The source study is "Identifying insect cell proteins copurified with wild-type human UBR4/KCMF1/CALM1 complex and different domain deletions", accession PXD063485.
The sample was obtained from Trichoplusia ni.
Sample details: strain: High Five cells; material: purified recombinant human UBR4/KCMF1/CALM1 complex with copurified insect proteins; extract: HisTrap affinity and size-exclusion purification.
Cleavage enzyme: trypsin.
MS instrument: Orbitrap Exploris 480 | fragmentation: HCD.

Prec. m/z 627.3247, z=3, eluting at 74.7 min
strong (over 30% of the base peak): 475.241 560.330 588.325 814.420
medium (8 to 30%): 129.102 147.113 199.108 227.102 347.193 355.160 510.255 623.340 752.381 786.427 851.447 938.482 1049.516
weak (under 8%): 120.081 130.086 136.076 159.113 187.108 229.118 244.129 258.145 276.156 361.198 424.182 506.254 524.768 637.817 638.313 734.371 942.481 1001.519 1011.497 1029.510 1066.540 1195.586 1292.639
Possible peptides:
#1 [Carbamidomethyl]-RFNIPEQSVELYAEK	likely, 70%
Neutral mass: 1878.952 Da
Fragment annotation:
imm(F): 120.081
y1-H2O: 129.102
y1-NH3: 130.086
imm(Y): 136.076
y1: 147.113
internal SV-CO: 159.113
internal SV: 187.108
internal PE-CO: 199.108
internal PE: 227.102
b3-H2O^2: 229.118
y2-H2O: 258.145
y2: 276.156
y3: 347.193
internal PEQ: 355.160
b2: 361.198
b3: 475.241
b8-H2O^2: 506.254
y4: 510.255
y9-H2O^2: 524.768
a4: 560.330
b4: 588.325
y5: 623.340
y11-H2O^2: 637.817
y11-NH3^2: 638.313
y6-H2O: 734.371
y6: 752.381
a6: 786.427
b6: 814.420
y7: 851.447
y8: 938.482
b7: 942.481
a8: 1001.519
b8-H2O: 1011.497
b8: 1029.510
y9-NH3: 1049.516
y9: 1066.540
y10: 1195.586
y11: 1292.639